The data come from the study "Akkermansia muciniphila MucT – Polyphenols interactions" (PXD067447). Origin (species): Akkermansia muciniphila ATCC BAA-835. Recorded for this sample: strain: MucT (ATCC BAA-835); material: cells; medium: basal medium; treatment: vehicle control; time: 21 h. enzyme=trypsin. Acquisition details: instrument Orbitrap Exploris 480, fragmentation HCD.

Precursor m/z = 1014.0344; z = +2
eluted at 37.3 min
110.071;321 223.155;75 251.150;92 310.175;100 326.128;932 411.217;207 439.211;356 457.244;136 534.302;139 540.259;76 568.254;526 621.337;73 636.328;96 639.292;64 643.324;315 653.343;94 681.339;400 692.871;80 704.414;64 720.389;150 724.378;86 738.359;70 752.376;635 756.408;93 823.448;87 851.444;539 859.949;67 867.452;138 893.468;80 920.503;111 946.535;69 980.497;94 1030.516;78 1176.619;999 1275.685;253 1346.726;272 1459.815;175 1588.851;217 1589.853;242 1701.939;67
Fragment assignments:
| m/z | ion |
|---|---|
| 1176.619 | y9 |
| 326.128 | b3 |
| 752.376 | b7 |
| 851.444 | b8 |
| 568.254 | b5 |
| 681.339 | b6 |
| 439.211 | b4 |
| 110.071 | imm(H) |
| 643.324 | y4 |
| 1346.726 | y11 |
| 1275.685 | y10 |
| 1589.853 | y13 isotope |
| 1588.851 | y13 |
| 411.217 | a4 |
| 1459.815 | y12 |
| 534.302 | internal-PVSHI |
| 457.244 | y3 |
| 310.175 | y2 |
| 636.328 | b12 2+ |
| 980.497 | y7 |
| 653.343 | a6 |
| 756.408 | y5 |
| 251.150 | internal-HI |
| 823.448 | a8 |
| 724.378 | a7 |
| 692.871 | b13 2+ |
| 893.468 | y6 |
| 540.259 | a5 |
| 223.155 | internal-HI-CO |
| 1701.939 | y14 |
Suggested sequence: MGHIELAVPVSHIWFYK (prob. 99%)
PTMs: none
Monoisotopic mass: 2026.0499 Da
Error: +2.2 ppm
Explained intensity: 90%
Protein: DNA-directed RNA polymerase subunit beta' (rpoC, B2UQY1)
Stretches of unproven order: M1-H3, P9-V10, Y16-K17